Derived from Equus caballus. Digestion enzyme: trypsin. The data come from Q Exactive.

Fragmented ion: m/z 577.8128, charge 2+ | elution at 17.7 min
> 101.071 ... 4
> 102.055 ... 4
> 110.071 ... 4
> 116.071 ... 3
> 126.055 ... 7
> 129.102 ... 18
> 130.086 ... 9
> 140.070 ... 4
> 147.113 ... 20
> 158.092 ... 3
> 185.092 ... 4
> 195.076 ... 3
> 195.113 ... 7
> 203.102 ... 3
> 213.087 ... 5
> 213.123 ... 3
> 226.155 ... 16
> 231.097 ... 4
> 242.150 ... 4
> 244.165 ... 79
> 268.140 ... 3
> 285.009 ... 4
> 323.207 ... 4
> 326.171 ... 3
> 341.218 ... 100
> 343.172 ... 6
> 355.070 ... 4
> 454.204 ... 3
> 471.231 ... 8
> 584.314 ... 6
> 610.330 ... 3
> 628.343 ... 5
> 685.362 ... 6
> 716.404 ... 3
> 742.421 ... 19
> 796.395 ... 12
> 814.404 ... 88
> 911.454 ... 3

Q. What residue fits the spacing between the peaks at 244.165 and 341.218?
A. The observed gap, 97.053, agrees with the residue mass of proline (P), 97.053.

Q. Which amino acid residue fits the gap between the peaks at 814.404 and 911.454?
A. Subtraction gives 97.050, which matches the residue mass of proline (P) (97.053).

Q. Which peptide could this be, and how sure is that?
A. ETLQRADPPK - 0.99

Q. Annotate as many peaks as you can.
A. 147.113 (y1); 244.165 (y2); 341.218 (y3); 231.097 (b2); 628.343 (b5); 814.404 (b7); 911.454 (b8); 129.102 (y1-H2O); 130.086 (y1-NH3); 226.155 (y2-H2O); 323.207 (y3-H2O); 213.087 (b2-H2O); 326.171 (b3-H2O); 610.330 (b5-H2O); 796.395 (b7-H2O); 102.055 (a1); 203.102 (a2); 195.113 (int(PP)); 242.150 (int(LQ)); 343.172 (int(RAD)); 471.231 (int(QRAD)); 101.071 (imm. Q)

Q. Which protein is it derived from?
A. Ig-like domain-containing protein (LOC100049798, F7BJB5), residues 244 to 253 (shared; other genes: 32).

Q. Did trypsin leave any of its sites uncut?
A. It contains 1, located after R5.